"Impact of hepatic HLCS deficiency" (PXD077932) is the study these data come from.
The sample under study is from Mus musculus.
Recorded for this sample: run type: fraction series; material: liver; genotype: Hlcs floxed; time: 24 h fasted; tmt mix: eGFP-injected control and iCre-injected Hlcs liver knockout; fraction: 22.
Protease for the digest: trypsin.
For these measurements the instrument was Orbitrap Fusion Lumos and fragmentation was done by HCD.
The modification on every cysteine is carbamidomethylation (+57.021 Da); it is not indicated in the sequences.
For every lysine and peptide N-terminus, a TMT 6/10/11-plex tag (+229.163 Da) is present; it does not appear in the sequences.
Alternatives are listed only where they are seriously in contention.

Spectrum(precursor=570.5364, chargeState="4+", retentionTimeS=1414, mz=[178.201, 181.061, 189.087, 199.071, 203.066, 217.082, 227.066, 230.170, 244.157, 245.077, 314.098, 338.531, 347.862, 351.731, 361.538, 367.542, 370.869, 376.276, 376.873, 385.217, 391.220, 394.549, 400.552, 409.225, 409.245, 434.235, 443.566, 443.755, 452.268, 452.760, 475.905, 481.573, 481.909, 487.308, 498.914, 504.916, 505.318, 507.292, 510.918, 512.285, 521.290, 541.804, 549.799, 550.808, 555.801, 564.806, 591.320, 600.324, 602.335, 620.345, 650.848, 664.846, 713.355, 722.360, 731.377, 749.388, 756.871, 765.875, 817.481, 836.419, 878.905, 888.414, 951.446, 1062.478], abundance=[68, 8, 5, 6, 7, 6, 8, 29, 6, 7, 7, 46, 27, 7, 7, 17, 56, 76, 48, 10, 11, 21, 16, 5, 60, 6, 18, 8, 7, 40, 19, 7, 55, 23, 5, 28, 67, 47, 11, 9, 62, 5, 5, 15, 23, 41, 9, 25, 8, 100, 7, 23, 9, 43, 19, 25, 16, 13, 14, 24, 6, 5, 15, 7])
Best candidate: KDDSHSAEDSEDEK, almost certain, 99%
Modified residues: only the fixed ones
Calculated monoisotopic mass: 2278.1169 Da
Mass error: -0.2 ppm
Explained intensity: 71%
From protein: Nuclear ubiquitous casein and cyclin-dependent kinase substrate 1 (Nucks1, Q80XU3)
Protein positions: 70-83
Stretches of unproven order: K1-D2
Explained peaks:
| m/z | ion |
|---|---|
| 620.345 | y3+ |
| 376.276 | y1+ |
| 505.318 | y2+ |
| 521.290 | b5++ |
| 409.245 | b3++ |
| 481.909 | b9+++ |
| 376.873 | b6+++ |
| 722.360 | b9++ |
| 564.806 | b6++ |
| 452.760 | b4++ |
| 230.170 | tag ion |
| 347.862 | b5+++ |
| 749.388 | y4+ |
| 600.324 | b7++ |
| 836.419 | y5+ |
| 664.846 | b8++ |
| 555.801 | b6-H2O++ |
| 487.308 | y2-H2O+ |
| 731.377 | y4-H2O+ |
| 443.566 | b8+++ |
| 756.871 | b10-H2O++ |
| 400.552 | b7+++ |
| 951.446 | y6+ |
| 817.481 | b3+ |
| 765.875 | b10++ |
| 510.918 | b10+++ |
| 512.285 | b5-H2O++ |
| 713.355 | b9-H2O++ |
| 591.320 | b7-H2O++ |
| 602.335 | y3-H2O+ |
| 443.755 | b4-H2O++ |
| 227.066 | ED-H2O internal |
| 203.066 | DS internal |
| 1062.478 | y7-H2O+ |
| 351.731 | b2++ |
| 245.077 | ED internal |
| 217.082 | SE internal |
| 244.157 | y2-H2O++ |
| 878.905 | b12-H2O++ |
| 199.071 | SE-H2O internal |
| 189.087 | SE-CO internal |